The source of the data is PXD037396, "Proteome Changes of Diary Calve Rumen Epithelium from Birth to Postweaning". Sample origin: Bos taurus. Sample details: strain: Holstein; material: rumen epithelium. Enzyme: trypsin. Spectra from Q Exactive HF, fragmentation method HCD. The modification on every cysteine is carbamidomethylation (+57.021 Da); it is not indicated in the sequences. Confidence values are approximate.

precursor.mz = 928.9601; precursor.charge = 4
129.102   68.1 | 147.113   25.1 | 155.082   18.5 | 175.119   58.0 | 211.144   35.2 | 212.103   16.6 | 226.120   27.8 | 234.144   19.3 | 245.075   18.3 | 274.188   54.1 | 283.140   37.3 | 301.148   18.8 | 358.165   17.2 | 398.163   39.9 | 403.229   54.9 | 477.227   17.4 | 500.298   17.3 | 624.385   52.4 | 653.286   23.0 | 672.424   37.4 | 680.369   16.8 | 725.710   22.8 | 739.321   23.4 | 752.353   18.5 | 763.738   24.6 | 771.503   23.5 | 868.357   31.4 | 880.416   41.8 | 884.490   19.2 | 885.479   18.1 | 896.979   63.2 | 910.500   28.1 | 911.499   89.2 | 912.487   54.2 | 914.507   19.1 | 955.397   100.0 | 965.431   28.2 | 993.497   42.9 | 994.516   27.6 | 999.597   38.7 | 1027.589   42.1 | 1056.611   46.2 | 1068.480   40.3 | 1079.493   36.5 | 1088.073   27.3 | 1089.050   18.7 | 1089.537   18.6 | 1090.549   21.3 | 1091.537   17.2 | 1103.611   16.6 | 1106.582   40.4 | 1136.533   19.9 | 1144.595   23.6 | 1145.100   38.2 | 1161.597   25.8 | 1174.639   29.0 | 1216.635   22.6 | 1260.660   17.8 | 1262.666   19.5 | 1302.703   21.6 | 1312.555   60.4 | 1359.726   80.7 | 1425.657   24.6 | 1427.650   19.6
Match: DGKPLLPEAEEKPKPLSESELIDELSEDFDQSK (probable, 90%)
Monoisotopic mass: 3711.8255 Da
Precursor error: -3.8 ppm
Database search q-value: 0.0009
Neutral mass: 3711.811 Da
Order taken from the database: D1-K3, P4-E20, D23-E24, D28-F29, D30-Q31
Fragment matches: {"129.10": "y1-H2O", "147.11": "y1", "234.14": "y2", "283.14": "b3-H2O", "301.15": "b3", "477.23": "y4", "725.71": "b20³⁺", "739.32": "y6", "868.36": "y7", "955.40": "y8", "1068.48": "y9", "1088.07": "b20²⁺", "1144.60": "b21²⁺", "1145.10": "b21²⁺ isotope", "1161.60": "b11-H2O", "1312.56": "y11", "1425.66": "y12"}